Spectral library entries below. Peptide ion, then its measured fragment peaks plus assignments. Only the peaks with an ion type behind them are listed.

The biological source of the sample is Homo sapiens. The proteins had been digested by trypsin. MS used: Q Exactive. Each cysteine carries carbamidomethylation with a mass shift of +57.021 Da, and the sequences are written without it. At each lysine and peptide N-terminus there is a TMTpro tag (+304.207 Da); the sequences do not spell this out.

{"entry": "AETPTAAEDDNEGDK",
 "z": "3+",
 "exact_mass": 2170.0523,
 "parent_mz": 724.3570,
 "peakList": [[305.214, 8.13, "cleaved tag"], [316.112, 5.28, "int AED"], [376.250, 8.56, "b1"], [451.319, 60.79, "y1"], [474.147, 5.42, "int EDDN"], [505.292, 15.15, "b2"], [566.345, 21.84, "y2"], [588.328, 8.78, "b3-H2O"], [606.339, 88.18, "b3"], [623.366, 100.00, "y3"], [734.398, 7.89, "y4-H2O"], [752.408, 17.70, "y4"], [786.427, 23.79, "b5-H2O"], [804.440, 29.74, "b5"], [857.467, 7.97, "b6-H2O"], [866.449, 10.15, "y5"], [875.476, 55.52, "b6"], [946.512, 40.06, "b7"], [981.473, 14.39, "y6"], [1075.560, 25.54, "b8"], [1096.503, 12.84, "y7"]]}
How sure: secure, 99%